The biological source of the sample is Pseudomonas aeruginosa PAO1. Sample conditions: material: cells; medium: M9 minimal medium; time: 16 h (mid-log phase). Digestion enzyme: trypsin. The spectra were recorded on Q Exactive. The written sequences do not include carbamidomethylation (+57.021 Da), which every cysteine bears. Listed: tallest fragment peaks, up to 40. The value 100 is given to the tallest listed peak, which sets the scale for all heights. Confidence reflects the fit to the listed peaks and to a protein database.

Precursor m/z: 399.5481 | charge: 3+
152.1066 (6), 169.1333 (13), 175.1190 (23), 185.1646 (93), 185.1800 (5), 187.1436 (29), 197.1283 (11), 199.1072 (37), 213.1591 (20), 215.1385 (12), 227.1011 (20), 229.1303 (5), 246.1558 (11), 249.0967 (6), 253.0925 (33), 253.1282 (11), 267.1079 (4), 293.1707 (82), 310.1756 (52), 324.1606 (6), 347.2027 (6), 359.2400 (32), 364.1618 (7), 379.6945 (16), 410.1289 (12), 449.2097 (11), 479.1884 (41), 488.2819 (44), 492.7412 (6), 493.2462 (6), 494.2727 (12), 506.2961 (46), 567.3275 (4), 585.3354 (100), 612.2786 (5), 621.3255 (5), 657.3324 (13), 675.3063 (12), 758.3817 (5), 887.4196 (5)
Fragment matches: 185.1646 -> a2 | 213.1591 -> b2 | 310.1756 -> y2 | 364.1618 -> internal PEH | 379.6945 -> y6^2 | 449.2097 -> internal HDPV | 479.1884 -> internal PEHD | 488.2819 -> y4-H2O | 492.7412 -> y8^2 | 493.2462 -> y8^2 isotope | 506.2961 -> y4 | 621.3255 -> y5 | 675.3063 -> internal PEHDPV | 758.3817 -> y6 | 887.4196 -> y7
ID: LVPEHDPVYK
Estimated probability: 0.99
Other candidates: none
Mods: none
Elemental formula: C56H85N13O16
Precursor error: -1.0 ppm
Matched intensity: 43%
Bonds covered: 6 of 9
Protein's organism: Pseudomonas aeruginosa
Measured neutral mass: 1195.622 Da